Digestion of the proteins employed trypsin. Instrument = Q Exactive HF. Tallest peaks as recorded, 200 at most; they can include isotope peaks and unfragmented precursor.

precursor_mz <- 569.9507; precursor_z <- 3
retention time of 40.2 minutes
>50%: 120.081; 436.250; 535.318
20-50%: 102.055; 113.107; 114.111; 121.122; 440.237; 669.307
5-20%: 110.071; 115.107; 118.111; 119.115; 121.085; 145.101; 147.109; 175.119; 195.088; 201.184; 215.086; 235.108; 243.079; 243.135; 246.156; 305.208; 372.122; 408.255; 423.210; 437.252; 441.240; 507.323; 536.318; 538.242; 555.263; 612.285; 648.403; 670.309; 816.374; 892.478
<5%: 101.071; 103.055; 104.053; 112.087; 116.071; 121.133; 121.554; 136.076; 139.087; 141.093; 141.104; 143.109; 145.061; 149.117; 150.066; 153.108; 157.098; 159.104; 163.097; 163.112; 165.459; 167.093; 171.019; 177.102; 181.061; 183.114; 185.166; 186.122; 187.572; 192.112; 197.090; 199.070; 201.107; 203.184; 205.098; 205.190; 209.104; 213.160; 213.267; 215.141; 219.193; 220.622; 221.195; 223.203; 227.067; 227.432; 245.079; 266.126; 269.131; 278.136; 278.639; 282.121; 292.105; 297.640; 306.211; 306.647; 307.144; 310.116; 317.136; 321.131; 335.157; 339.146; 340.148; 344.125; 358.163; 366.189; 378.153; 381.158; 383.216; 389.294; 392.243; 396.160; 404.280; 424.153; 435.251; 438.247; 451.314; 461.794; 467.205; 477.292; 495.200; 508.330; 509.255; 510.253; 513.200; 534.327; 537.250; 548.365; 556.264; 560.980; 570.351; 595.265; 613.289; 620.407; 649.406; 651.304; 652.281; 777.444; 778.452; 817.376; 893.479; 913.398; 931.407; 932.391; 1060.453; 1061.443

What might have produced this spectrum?
- [iTRAQ8plex]-MVLEN[Deamidated]FGGDGHAR	high, 99%

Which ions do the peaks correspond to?
b1 = 436.250 | b2 = 535.318 | y4 = 440.237 | y7 = 669.307 | immonium E = 102.055 | reporter ion = 113.107 | reporter ion = 114.111 | reporter ion = 121.122 | y1 = 175.119 | reporter ion = 118.111 | reporter ion = 119.115 | reporter ion = 115.107 | b3 = 648.403 | immonium H = 110.071 | b5 = 892.478 | b2 13C = 536.318 | y4 13C = 441.240 | y5 = 555.263 | b1 13C = 437.252 | y6 = 612.285 | a2 = 507.323 | a1 = 408.255 | y7 13C = 670.309 | y8 = 816.374 | GH internal = 195.088 | y2 = 246.156 | y4-NH3 = 423.210 | LE internal = 243.135 | y5-NH3 = 538.242 | b5 13C = 893.479 | immonium M = 104.053 | y8 13C = 817.376 | LE-CO internal = 215.141 | b4 = 777.444 | b3 13C = 649.406 | y5^2+ = 278.136 | EN[Deamidated]-H2O internal = 227.067 | y6 13C = 613.289 | LEN[Deamidated] internal = 358.163 | VL-CO internal = 185.166 | y9 = 931.407 | y3 = 383.216 | y6^2+ = 306.647 | EN[Deamidated] internal = 245.079 | FG internal = 205.098 | VL internal = 213.160 | y3^2+ = 192.112 | GHA internal = 266.126 | y7-NH3 = 652.281 | a3 = 620.407 | HA internal = 209.104 | y10 = 1060.453 | a2 13C = 508.330 | y6-NH3 = 595.265 | y4^2+ = 220.622 | y5-H2O = 537.250 | y5-H2O^2+ = 269.131 | y3-NH3 = 366.189 | y7^2+ = 335.157 | b4 13C = 778.452 | y9-H2O = 913.398 | immonium R-NH3 = 112.087 | y5 13C = 556.264 | y7-H2O = 651.304 | y5^2+ 13C = 278.639 | DGH internal = 310.116 | FG-CO internal = 177.102 | GH-CO internal = 167.093 | y6-H2O^2+ = 297.640 | LEN[Deamidated]-H2O internal = 340.148

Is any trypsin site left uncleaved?
It has none.

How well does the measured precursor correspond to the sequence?
The calculated m/z equals 569.9524; accordingly, the error equals -2.9 ppm.

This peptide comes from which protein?
Fibrinogen alpha chain (A0A8C2RG60), residues 294 to 306 (not unique: other genes encoding it, 2).

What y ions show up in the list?
y1, y2, y3, y4, y5, y6, y7, y8, y9 and y10.